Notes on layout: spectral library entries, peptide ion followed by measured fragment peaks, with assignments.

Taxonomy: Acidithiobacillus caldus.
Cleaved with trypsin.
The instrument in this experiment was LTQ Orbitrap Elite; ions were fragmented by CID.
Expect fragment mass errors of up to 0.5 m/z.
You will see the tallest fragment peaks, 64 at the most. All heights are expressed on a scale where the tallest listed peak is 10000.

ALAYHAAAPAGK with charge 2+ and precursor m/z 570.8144
[175.1]=745
[185.1]=820 "b2"
[240.1]=1005
[256.1]=1323 "b3"
[354.0]=3484
[355.0]=1310
[357.2]=623
[361.8]=3979 "y8++"
[372.2]=4863 "y4"
[373.2]=763 "y4 isotope"
[377.2]=759
[389.3]=944
[391.2]=884 "a4"
[412.5]=1388
[419.2]=710 "b4"
[426.2]=706 "y5-NH3"
[443.3]=5527 "y5"
[443.9]=673
[462.0]=661
[463.2]=1620
[478.9]=8833 "y10++"
[484.2]=1453
[514.3]=3682 "y6"
[515.3]=789 "y6 isotope"
[521.6]=789
[528.2]=1663 "a5"
[529.3]=732
[535.3]=1479 "y11++"
[536.2]=864
[540.4]=892
[541.1]=649
[542.3]=738
[547.8]=710
[548.6]=1799
[549.8]=5347
[552.2]=1742
[553.2]=5205
[554.3]=951
[556.3]=2708 "b5"
[557.4]=803 "b5 isotope"
[561.6]=10000 "precursor-H2O++"
[562.7]=7261
[585.3]=6665 "y7"
[586.3]=1230 "y7 isotope"
[627.4]=2228 "b6"
[628.3]=698 "b6 isotope"
[698.4]=1683 "b7"
[722.4]=5693 "y8"
[723.4]=2140 "y8 isotope"
[741.5]=1335
[750.4]=1180
[751.3]=706
[769.4]=4658 "b8"
[770.4]=1527 "b8 isotope"
[782.6]=739
[851.5]=698
[868.3]=743
[885.5]=1183 "y9"
[886.4]=773 "y9 isotope"
[937.5]=861 "b10"
[938.5]=662
[956.5]=1725 "y10"
[957.5]=975 "y10 isotope"
[965.5]=623
Confidence: secure

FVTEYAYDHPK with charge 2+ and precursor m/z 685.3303
[219.1]=1265 "a2"
[244.2]=1113 "y2"
[247.3]=1175 "b2"
[330.4]=623
[348.3]=585 "b3"
[381.2]=1047 "y3"
[447.3]=557 "y7++"
[459.3]=2162 "b4-H2O"
[460.2]=612 "b4-H2O isotope"
[477.3]=984 "b4"
[496.4]=1181
[519.3]=687
[553.3]=859
[560.3]=744
[562.5]=10000 "y9++"
[569.5]=1302
[590.6]=590
[592.4]=554
[612.1]=2242
[614.3]=594
[621.1]=1240
[622.3]=861
[623.6]=775
[624.5]=1610
[640.4]=1093 "b5"
[641.3]=879
[644.9]=873
[655.5]=1093
[656.6]=532
[659.3]=3164 "y5"
[660.4]=1155 "y5 isotope"
[661.2]=825
[662.5]=550
[663.4]=1614
[664.0]=992
[664.8]=1572
[667.3]=881
[668.3]=2769
[672.8]=573
[674.1]=1844
[675.7]=1026
[676.6]=8701 "precursor-H2O++"
[677.7]=1644
[707.0]=576
[730.4]=3684 "y6"
[731.4]=1702 "y6 isotope"
[754.6]=1281
[790.1]=1425
[791.1]=697
[858.5]=749
[887.6]=673
[893.4]=4829 "y7"
[894.6]=1669 "y7 isotope"
[917.5]=1718
[918.5]=731
[989.6]=741 "b8"
[1000.6]=571
[1022.5]=1203 "y8"
[1023.6]=820 "y8 isotope"
[1123.5]=4768 "y9"
[1124.6]=3035 "y9 isotope"
[1125.7]=1013
[1126.5]=2585 "b9"
[1127.7]=1102 "b9 isotope"
Confidence: secure

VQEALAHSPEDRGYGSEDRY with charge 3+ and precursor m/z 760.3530
[338.3]=786 "y2"
[357.2]=580 "b3"
[359.3]=382
[428.3]=356 "b4"
[453.2]=739 "y3"
[454.4]=354
[496.5]=443
[541.4]=358 "b5"
[551.9]=1192 "y9++"
[552.6]=678
[582.7]=383
[609.6]=4060 "y10++ or b17+++"
[641.9]=1854 "y17+++"
[667.3]=363 "b12++"
[675.8]=388
[679.1]=1875
[684.3]=334
[685.2]=2295
[700.6]=493
[706.2]=1194
[715.5]=446
[716.3]=503
[718.7]=366
[721.7]=2561
[722.6]=4697 "y12++"
[727.7]=1805 "y19+++"
[732.6]=383
[743.1]=947
[743.8]=316
[744.7]=594
[748.7]=1438
[749.4]=1735 "b7"
[750.6]=545 "b7 isotope"
[751.4]=325
[752.3]=2688
[753.1]=532
[766.8]=373
[826.2]=1492
[834.7]=8193 "y14++"
[835.6]=1174
[836.4]=794
[860.9]=445
[861.5]=383
[869.9]=3081 "y15++"
[870.7]=4709
[871.7]=333
[905.8]=438
[914.1]=508 "b17++"
[915.4]=723
[918.4]=322
[926.3]=416 "y16++"
[926.9]=4082
[946.4]=588 "y8"
[961.8]=453
[962.5]=4512
[972.1]=1710
[1018.1]=2642
[1026.3]=894 "y18++"
[1027.1]=10000
[1028.4]=524
[1062.6]=419 "b10"
[1063.6]=411
[1102.5]=359 "y9"
[1177.7]=387 "b11"
Confidence: secure

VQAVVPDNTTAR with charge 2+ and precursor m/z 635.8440
[211.2]=224 "b2-NH3"
[228.1]=1030 "b2"
[270.2]=395
[282.3]=198
[299.2]=1439 "b3"
[300.5]=129
[327.2]=419
[353.2]=231
[369.2]=531
[370.2]=653 "a4"
[372.7]=321
[381.4]=469
[386.5]=125
[398.2]=2544 "b4"
[399.2]=340 "b4 isotope"
[404.4]=148
[452.3]=289
[469.3]=602 "a5"
[470.4]=135
[479.2]=336
[480.3]=471 "b5-NH3"
[495.7]=124
[497.3]=3418 "b5"
[498.3]=388 "b5 isotope"
[501.6]=186
[502.6]=269
[521.6]=131
[522.5]=220 "y10++"
[534.7]=172
[562.1]=188
[564.2]=124
[577.6]=145
[586.8]=392
[592.3]=349
[593.5]=198
[600.3]=171
[601.3]=148
[602.8]=225
[604.1]=492
[605.5]=150
[607.0]=1368
[608.5]=198
[613.5]=309
[614.2]=349
[615.0]=174
[617.2]=396
[618.3]=983
[619.2]=481
[623.5]=332
[625.9]=479
[626.7]=1017 "precursor-H2O++"
[627.4]=688
[677.4]=144
[726.5]=130
[750.9]=240
[751.5]=208
[774.4]=10000 "y7"
[775.4]=2551 "y7 isotope"
[873.5]=3796 "y8"
[874.4]=1044 "y8 isotope"
[972.5]=1149 "y9"
[973.5]=324 "y9 isotope"
[1043.6]=2148 "y10"
[1044.8]=734 "y10 isotope"
Confidence: secure